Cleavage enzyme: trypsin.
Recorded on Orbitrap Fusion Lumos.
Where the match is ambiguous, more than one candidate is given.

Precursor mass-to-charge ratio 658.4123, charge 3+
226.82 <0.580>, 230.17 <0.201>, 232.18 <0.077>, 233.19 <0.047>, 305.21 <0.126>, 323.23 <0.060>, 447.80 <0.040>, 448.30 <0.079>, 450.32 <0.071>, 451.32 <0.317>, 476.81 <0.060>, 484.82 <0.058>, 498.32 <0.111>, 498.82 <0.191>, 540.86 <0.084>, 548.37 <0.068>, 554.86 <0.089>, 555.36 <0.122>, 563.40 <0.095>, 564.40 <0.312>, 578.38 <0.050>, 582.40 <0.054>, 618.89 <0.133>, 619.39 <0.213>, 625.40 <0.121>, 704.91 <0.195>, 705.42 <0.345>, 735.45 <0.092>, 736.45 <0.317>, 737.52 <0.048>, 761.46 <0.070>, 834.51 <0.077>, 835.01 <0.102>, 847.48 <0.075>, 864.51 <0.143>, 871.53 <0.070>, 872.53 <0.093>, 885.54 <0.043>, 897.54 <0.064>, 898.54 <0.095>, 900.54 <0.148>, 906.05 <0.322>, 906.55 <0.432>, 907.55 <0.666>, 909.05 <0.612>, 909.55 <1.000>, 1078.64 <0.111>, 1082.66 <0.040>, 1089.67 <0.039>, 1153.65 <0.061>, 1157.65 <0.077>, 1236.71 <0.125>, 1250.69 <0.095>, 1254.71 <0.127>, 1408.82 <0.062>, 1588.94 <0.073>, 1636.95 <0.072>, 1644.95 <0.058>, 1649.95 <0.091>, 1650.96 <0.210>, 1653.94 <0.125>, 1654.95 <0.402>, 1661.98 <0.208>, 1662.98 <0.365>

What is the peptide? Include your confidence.
(+304.21)-K(+304.21)GTTLQGDLK(+304.21)
P(correct): 0.99
Next best: none close

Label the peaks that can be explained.
705.42: b8²⁺ | 451.32: y1 | 736.45: y4 | 564.40: y2 | 619.39: b6²⁺ | 498.82: b4²⁺ | 864.51: y5 | 305.21: tag ion | 1236.71: y9 | 555.36: b5²⁺ | 1078.64: y7 | 448.30: b3²⁺ | 847.48: y5-NH3 | 737.52: b1

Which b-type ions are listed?
b1, b3, b4, b5, b6 and b8.

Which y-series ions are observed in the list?
y1, y2, y4, y5, y7 and y9.

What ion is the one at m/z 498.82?
It is b4²⁺ at m/z 498.82: the first 4 residues (KGTT), charge 2+.